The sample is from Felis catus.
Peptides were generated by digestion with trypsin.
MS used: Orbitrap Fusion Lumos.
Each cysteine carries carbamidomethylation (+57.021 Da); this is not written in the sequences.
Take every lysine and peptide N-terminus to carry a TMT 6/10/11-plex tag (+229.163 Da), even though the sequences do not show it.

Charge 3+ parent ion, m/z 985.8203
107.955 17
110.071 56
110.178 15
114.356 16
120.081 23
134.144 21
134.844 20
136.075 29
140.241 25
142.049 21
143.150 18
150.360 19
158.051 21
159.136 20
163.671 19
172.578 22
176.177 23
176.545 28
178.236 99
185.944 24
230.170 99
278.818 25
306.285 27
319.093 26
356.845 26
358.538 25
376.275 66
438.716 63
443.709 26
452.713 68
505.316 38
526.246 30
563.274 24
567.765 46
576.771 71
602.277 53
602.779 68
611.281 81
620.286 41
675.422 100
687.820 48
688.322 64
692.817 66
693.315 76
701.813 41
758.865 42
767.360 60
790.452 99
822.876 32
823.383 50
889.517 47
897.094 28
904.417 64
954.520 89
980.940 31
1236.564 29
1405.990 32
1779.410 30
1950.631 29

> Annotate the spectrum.
- 376.28: y1 +K
- 505.32: y2 +E
- 675.42: y4 +GL
- 790.45: y5 +D
- 889.52: y6 +V
- 767.36: b4
- 904.42: b5 +H
- 452.71: b5++
- 526.25: b6++ +F
- 576.77: b7++ +T
- 620.29: b8++ +S
- 701.81: b9++ +Y
- 822.88: b11++ +LE
- 443.71: b5-H2O++
- 567.77: b7-H2O++
- 611.28: b8-H2O++
- 692.82: b9-H2O++
- 110.07: Imm-H
- 120.08: Imm-F
- 136.08: Imm-Y
- 230.17: cleaved tag
- 693.32: b9-H2O++ 13C
- 823.38: b11++ 13C

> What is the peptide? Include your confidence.
FECTHFTSYLEYSTAVDGLEK, 0.99

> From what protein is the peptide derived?
Catechol O-methyltransferase (COMT, A0ABI7ZH93), residues 236 to 256.

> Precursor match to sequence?
By calculation the m/z is 985.8211, which means an error of -0.8 ppm.

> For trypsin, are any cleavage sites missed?
No missed cleavages.

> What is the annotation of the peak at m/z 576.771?
m/z 576.771 corresponds to b7++, i.e. the first 7 residues (FECTHFT), charge 2+.